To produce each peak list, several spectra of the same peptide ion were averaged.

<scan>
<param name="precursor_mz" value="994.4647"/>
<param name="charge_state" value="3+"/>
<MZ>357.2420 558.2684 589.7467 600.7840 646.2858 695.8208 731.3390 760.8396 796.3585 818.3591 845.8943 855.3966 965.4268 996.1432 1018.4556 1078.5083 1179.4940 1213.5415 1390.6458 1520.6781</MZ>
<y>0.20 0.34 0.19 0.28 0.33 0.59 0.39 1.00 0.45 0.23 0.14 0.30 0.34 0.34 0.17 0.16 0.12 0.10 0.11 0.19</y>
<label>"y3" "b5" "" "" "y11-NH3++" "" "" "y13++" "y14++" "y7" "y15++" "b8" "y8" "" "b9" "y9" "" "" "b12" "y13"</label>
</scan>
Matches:
* VIETDPAEYC(+57.02)IVAPDTEIFC(+57.02)DGEPIK (prob. 90%)
PTMs: carbamidomethylation on C10 and carbamidomethylation on C20; Chemical formula: C131H201N29O46S2; Calculated monoisotopic mass: 2980.3722 Da; Explained intensity: 66%

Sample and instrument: Species sampled: Zea mays. Method used for fragmentation: CID.